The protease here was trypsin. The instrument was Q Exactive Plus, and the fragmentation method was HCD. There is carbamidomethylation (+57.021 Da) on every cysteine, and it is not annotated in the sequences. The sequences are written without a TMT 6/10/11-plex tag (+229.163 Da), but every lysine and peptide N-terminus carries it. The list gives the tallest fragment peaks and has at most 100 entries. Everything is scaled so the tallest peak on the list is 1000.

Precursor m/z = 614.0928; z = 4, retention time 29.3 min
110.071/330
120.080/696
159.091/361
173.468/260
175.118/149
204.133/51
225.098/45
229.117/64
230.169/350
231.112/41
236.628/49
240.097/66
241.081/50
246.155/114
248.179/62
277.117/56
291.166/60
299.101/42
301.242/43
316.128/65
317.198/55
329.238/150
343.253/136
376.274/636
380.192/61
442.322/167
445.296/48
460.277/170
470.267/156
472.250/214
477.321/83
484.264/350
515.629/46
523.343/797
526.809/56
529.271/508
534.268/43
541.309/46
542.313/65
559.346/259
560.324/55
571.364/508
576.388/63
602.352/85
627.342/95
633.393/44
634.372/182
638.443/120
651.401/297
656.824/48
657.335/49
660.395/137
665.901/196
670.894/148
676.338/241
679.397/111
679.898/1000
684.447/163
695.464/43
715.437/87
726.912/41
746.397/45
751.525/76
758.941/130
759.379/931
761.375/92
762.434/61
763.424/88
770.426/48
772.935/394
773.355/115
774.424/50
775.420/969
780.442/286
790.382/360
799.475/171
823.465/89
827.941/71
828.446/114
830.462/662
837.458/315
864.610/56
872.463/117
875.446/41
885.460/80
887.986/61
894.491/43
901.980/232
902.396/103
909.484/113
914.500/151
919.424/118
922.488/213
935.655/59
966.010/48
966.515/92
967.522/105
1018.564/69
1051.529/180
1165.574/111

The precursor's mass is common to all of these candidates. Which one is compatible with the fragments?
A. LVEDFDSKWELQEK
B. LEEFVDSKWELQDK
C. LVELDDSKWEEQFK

Pick C, LVELDDSKWEEQFK. Matched b and y fragment ions: 5 for A, 3 for B and 20 for C.

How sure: 99%
Fragment ions:
- imm(F), 120.080
- imm(W), 159.091
- internal-VE, 229.117
- whole tag, 230.169
- internal-WE, 316.128
- b1, 343.253
- y1, 376.274
- b2, 442.322
- internal-SK, 445.296
- y2, 523.343
- internal-DSK-H2O, 542.313
- internal-DSK, 560.324
- b3, 571.364
- y3-H2O, 633.393
- y3-NH3, 634.372
- y3, 651.401
- b8-H2O^2, 670.894
- b8^2, 679.898
- b4, 684.447
- y7^2, 726.912
- internal-DSKW, 746.397
- y4-H2O, 762.434
- y8^2, 770.426
- b9^2, 772.935
- y4, 780.442
- b5, 799.475
- y9^2, 827.941
- b10-H2O^2, 828.446
- b10^2, 837.458
- y10^2, 885.460
- b11^2, 901.980
- y5, 909.484
- b6, 914.500
- b12^2, 966.010
- b12^2 isotope, 966.515
Likely co-fragmented peptide: VMVTDFENFGPEAR, charge 3, m/z 614.31; its peaks: y1 175.118, y2 246.155, b2 460.277, y4 472.250, y5 529.271, b3 559.346, b4 660.395, y6 676.338, b5 775.420, y7 790.382, y8 919.424, b6 922.488, b7 1051.529, b8 1165.574